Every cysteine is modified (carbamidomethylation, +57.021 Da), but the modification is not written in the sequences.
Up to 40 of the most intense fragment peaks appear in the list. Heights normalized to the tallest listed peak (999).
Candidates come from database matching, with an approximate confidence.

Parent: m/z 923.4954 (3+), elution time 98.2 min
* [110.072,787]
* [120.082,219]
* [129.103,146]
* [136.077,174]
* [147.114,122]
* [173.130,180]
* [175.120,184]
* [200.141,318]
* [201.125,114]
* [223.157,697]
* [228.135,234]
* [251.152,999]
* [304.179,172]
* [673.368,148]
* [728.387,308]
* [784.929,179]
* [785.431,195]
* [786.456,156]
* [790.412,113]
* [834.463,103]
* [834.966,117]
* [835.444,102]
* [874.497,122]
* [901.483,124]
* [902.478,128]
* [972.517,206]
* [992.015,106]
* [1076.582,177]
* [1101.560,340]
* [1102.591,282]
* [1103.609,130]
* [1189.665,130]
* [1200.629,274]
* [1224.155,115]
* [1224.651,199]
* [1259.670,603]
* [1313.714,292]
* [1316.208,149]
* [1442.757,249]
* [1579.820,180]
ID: HLAGVEDLLQLHELVEADIAVQAER
Confidence in the match: very high
PTMs: none | Chemical formula: C121H198N34O40 | Calculated mass: 2767.4505 Da | Error: +5.0 ppm | Explained intensity: 84% | Taxon: Homo sapiens | Measured neutral mass: 2767.464 Da | Stretches of unproven order: G4-L8, L9-Q10, A20-E24
Fragment annotation: 251.152 = b_2, 110.072 = Imm-H, 223.157 = a_2, 1259.670 = y_23²⁺, 1101.560 = y_10, 200.141 = VQ-CO internal, 728.387 = b_13²⁺, 1313.714 = y_12, 1200.629 = y_11, 1442.757 = y_13, 228.135 = VQ internal, 972.517 = y_9, 1224.651 = b_23-NH3²⁺, 785.431 = b_14²⁺+i, 175.120 = y_1, 1579.820 = y_14, 784.929 = b_14²⁺, 1076.582 = b_10, 304.179 = b_3-H2O, 786.456 = y_7, 1316.208 = y_24²⁺, 673.368 = y_6, 1189.665 = b_11, 902.478 = y_16-NH3²⁺, 901.483 = y_8, 834.966 = b_15²⁺+i, 1224.155 = y_22²⁺, 790.412 = y_14²⁺, 992.015 = b_18²⁺, 834.463 = b_15²⁺, 835.444 = b_8

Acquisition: The sample was obtained from Homo sapiens. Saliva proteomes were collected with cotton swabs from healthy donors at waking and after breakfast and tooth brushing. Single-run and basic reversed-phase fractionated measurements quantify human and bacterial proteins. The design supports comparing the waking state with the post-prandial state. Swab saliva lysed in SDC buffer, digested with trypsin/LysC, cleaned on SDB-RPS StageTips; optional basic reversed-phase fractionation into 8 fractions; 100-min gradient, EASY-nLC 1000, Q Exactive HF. The sample: material: saliva; clinical group: healthy; fraction: 5. The sample was digested using trypsin. Ion dissociation was performed by HCD.